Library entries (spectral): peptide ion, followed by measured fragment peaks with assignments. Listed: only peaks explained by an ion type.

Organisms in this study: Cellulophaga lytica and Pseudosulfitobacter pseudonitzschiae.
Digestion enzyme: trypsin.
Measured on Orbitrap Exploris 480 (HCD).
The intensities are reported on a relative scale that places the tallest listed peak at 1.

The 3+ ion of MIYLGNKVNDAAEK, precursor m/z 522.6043
102.055 = 0.12 (E immonium)
104.053 = 0.23 (M immonium)
129.102 = 0.48 (y1-H2O)
130.086 = 0.12 (y1-NH3)
136.076 = 0.49 (Y immonium)
147.113 = 0.27 (y1)
217.137 = 1.00 (a2)
245.132 = 0.25 (b2)
579.811 = 0.34 (y11++)
647.299 = 0.17 (y6)
661.342 = 0.53 (y12++)
717.883 = 0.13 (y13++)
746.370 = 0.20 (y7)
1045.527 = 0.22 (y10)
ID confidence: secure

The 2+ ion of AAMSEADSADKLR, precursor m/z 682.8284
104.053 = 0.83 (M immonium)
143.081 = 0.30 (b2)
175.118 = 0.27 (y1)
274.120 = 0.27 (b3)
416.299 = 0.35 (y3)
546.265 = 0.46 (y10++)
602.361 = 0.16 (y5)
611.791 = 0.63 (y11++)
647.302 = 0.24 (y12++)
673.833 = 0.26 (p-H2O++)
689.395 = 0.43 (y6)
804.420 = 0.61 (y7)
875.460 = 0.93 (y8)
1004.503 = 0.48 (y9)
1091.534 = 1.00 (y10)
1222.561 = 0.22 (y11)
ID confidence: secure

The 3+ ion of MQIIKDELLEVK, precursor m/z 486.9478
102.056 = 0.06 (E immonium)
104.053 = 1.00 (M immonium)
129.102 = 0.17 (y1-H2O)
147.114 = 0.10 (y1)
246.182 = 0.11 (y2)
260.107 = 0.13 (b2)
357.213 = 0.05 (y3-H2O)
543.822 = 0.08 (y9++)
600.365 = 0.11 (y10++)
655.887 = 0.17 (y11-NH3++)
664.394 = 0.06 (y11++)
845.461 = 0.13 (y7)
973.555 = 0.12 (y8)
ID confidence: secure

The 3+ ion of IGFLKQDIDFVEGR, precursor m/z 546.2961
102.055 = 0.10 (E immonium)
120.081 = 1.00 (F immonium)
171.113 = 0.10 (b2)
232.140 = 0.10 (y2)
361.184 = 0.23 (y3)
460.251 = 0.23 (y4)
603.808 = 0.08 (y10++)
607.320 = 0.27 (y5)
722.345 = 0.35 (y6)
762.399 = 0.19 (y13++)
802.448 = 0.18 (b7)
950.466 = 0.11 (y8)
1078.515 = 0.12 (y9)
ID confidence: secure